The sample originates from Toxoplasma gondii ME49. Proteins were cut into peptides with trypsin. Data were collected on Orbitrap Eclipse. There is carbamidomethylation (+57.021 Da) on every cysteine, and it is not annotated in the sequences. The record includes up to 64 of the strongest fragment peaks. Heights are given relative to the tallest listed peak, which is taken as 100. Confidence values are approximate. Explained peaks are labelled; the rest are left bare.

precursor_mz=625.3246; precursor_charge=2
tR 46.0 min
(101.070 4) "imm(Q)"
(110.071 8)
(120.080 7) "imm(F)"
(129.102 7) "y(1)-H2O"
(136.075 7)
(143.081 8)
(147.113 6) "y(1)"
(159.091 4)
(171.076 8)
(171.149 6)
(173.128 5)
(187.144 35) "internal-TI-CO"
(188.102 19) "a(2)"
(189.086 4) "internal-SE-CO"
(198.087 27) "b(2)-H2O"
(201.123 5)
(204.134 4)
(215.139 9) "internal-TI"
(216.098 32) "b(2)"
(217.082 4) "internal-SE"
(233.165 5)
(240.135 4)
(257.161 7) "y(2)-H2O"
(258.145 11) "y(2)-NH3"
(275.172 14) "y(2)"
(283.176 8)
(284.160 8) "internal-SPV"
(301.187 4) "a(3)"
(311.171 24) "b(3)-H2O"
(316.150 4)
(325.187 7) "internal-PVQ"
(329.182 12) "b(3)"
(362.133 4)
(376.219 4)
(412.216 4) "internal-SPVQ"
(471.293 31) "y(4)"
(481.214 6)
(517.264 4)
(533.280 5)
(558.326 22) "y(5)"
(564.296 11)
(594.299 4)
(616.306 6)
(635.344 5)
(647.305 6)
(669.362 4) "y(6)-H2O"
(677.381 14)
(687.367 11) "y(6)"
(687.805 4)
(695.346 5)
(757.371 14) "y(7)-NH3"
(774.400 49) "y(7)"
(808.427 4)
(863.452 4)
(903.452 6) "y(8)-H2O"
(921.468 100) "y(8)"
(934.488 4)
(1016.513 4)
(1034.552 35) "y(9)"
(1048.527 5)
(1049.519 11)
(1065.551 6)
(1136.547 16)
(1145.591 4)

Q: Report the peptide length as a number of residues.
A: A total of 11 residues.

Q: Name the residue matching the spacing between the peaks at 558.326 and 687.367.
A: Measured gap 129.041 versus residue mass 129.043: a match to glutamate (E).

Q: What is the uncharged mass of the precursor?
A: 1248.635 Da, from (m/z − 1.00728) × 2.

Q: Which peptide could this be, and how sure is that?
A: NTIFSESPVQK
P(correct): 99%
Could also be: none

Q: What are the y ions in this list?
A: y1, y2, y4, y5, y6, y7, y8 and y9.